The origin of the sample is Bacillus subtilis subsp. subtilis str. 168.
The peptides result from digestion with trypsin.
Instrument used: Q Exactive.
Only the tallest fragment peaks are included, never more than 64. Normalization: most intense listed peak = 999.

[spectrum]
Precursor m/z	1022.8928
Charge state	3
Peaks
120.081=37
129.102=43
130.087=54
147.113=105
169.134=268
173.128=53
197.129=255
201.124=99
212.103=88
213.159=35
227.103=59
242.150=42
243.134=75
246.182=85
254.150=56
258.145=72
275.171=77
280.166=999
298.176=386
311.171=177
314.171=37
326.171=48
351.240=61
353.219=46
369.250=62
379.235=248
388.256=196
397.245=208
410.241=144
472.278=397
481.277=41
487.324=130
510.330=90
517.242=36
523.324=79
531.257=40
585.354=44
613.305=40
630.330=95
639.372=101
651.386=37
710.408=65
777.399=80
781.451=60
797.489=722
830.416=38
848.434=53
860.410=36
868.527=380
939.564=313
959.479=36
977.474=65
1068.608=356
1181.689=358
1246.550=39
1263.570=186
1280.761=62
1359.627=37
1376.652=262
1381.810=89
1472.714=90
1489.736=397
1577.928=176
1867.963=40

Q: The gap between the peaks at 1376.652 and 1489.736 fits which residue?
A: That is a gap of 113.084, so it matches leucine or isoleucine (L/I) (residue mass 113.084).

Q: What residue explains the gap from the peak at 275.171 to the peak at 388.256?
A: The residue matching the gap of 113.085 is leucine or isoleucine (L/I), residue mass 113.084.

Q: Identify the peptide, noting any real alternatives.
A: IGMTQVFAENGDLIPVTVIEAAPNVVLQK
Confidence: confident
Could also be: n/a

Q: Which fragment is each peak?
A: imm(F) 120.081; y1-H2O 129.102; y1-NH3 130.087; y1 147.113; int(PV-CO) 169.134; int(VT-CO) 173.128; int(PV) 197.129; int(VT) 201.124; int(PN) 212.103; int(VI) 213.159; int(LQ) 242.150; int(IE) 243.134; y2-NH3 258.145; y2 275.171; int(PVT-H2O) 280.166; int(PVT) 298.176; int(PNV) 311.171; int(IEA) 314.171; y3 388.256; int(PVTV) 397.245; int(PNVV) 410.241; y4 487.324; int(PVTVI) 510.330; int(PNVVL) 523.324; b5 531.257; b6-NH3 613.305; b6 630.330; int(PVTVIE) 639.372; int(PNVVLQ) 651.386; b7 777.399; y7 797.489; b8 848.434; y8 868.527; y9 939.564; b9 977.474; y10 1068.608; y11 1181.689; b12-NH3 1246.550; b12 1263.570; y12 1280.761; b13-NH3 1359.627; b13 1376.652; y13 1381.810; b14-NH3 1472.714; b14 1489.736; y15 1577.928; b18-H2O 1867.963